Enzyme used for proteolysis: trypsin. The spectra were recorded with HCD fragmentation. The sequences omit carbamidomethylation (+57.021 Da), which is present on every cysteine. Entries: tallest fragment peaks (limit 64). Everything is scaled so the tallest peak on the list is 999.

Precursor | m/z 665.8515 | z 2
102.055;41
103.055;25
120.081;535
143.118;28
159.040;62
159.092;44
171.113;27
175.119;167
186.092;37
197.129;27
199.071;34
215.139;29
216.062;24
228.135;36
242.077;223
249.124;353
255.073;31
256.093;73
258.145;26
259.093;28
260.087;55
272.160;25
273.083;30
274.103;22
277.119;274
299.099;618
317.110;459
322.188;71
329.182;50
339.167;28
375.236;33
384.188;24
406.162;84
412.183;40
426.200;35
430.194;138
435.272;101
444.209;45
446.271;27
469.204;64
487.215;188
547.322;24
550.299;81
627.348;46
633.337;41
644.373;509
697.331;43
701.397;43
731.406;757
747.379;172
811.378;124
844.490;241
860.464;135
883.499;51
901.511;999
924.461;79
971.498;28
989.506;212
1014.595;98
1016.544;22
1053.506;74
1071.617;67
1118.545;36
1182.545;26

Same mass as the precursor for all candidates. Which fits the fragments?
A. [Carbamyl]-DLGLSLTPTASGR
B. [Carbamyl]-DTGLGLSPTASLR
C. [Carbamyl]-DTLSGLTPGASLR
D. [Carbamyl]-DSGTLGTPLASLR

Answer: B, [Carbamyl]-DTGLGLSPTASLR.

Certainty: good
Explained peaks: {"y1": 175.12, "y3": 375.24, "y4": 446.27, "y5": 547.32, "y6": 644.37, "y7": 731.41, "y8": 844.49, "y9": 901.51, "y10": 1014.60, "y11": 1071.62, "b1": 159.04, "b2": 260.09, "b3": 317.11, "b4": 430.19, "b5": 487.22, "y6-NH3": 627.35, "y9-H2O": 883.50, "b2-H2O": 242.08, "b3-H2O": 299.10, "b4-H2O": 412.18, "b5-H2O": 469.20, "int GL-CO": 143.12, "int GL": 171.11, "int GLG": 228.14, "int GLS": 258.15, "int TGL": 272.16, "int TGLG": 329.18}